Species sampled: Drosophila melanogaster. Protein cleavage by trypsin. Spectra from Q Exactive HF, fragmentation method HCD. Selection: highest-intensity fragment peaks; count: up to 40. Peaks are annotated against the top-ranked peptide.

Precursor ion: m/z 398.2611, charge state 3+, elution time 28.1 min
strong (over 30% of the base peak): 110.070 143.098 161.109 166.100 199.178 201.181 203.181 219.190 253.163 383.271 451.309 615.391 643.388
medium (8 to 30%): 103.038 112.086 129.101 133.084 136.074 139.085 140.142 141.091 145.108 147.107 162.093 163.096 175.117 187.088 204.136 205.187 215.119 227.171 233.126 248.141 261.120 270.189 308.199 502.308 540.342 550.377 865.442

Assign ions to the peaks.
y1 = 451.309, y2 = 550.377, y6^2 = 540.342, b2 = 227.171, b3 = 383.271, b5 = 643.388, a2 = 199.178, a5 = 615.391, Imm-R-NH3 = 112.086, Imm-Y = 136.074

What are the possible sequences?
LLRPYVK[+304.2054] [confident]

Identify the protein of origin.
Accessory gland protein Acp53Ea (Acp53Ea, O46199), residues 104 to 110.